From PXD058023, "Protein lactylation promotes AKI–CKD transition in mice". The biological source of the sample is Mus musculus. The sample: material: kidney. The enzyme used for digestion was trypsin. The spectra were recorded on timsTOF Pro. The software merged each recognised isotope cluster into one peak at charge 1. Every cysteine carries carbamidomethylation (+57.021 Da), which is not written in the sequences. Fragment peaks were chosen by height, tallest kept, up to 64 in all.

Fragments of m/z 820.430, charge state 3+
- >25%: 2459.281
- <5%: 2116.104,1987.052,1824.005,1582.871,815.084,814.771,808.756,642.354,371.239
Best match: EK(hib)EYLQTLHFDTLLDGVVPR
Posterior probability: 35%
Measured neutral mass: 2458.268 Da
Marked peaks: 2459.281 -> p, 2116.104 -> y18, 642.354 -> y6, 1582.871 -> y14, 1824.005 -> y16, 1987.052 -> y17, 371.239 -> y3